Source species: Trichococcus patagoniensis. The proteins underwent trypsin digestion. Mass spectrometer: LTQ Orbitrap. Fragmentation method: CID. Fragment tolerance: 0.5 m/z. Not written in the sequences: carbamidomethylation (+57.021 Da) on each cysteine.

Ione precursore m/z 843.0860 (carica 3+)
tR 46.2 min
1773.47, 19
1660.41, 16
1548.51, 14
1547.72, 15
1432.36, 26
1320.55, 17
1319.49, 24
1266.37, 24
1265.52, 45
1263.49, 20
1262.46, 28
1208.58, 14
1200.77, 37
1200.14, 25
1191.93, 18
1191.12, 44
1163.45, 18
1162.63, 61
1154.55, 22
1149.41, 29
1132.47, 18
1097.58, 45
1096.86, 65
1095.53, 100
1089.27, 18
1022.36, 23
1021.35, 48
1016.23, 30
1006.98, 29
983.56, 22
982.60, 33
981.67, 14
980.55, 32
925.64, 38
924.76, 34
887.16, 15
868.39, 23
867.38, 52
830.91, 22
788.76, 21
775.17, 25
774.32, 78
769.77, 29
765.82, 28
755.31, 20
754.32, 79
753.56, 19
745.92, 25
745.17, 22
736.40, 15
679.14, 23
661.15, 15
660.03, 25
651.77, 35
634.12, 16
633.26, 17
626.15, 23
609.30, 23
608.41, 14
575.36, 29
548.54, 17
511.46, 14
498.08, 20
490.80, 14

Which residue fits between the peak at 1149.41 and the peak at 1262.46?
A difference of 113.05 is observed; it matches leucine or isoleucine (L/I), residue mass 113.08.

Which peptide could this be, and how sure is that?
* YGNNDDRADQIGIDLLKQYMGK	99%

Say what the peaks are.
y8++ = 490.80, y4 = 498.08, y9++ = 548.54, b10++ = 575.36, y5-NH3 = 609.30, y5 = 626.15, y11++ = 633.26, b6 = 679.14, y6-H2O = 736.40, y6 = 754.32, y6 M+1 = 755.31, b14-NH3++ or b14-H2O++ = 765.82, b14++ = 774.32, b15++ = 830.91, y7 = 867.38, y7 M+1 = 868.39, y16++ = 924.76, y8 = 980.55, y8 M+1 = 981.67, y17++ = 982.60, b18-NH3++ or b18-H2O++ = 1006.98, b9 = 1021.35, b9 M+1 = 1022.36, y9 = 1095.53, y19++ or b19++ = 1096.86, b10 = 1149.41, y20++ = 1154.55, b20++ = 1162.63, b21++ = 1191.12, y10 = 1208.58, b11 = 1262.46, b11 M+1 = 1263.49, y11 = 1265.52, y11 M+1 = 1266.37, b12 = 1319.49, b12 M+1 = 1320.55, b14 = 1547.72

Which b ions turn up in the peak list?
b6, b9, b10, b11, b12, b14, b15, b20 and b21.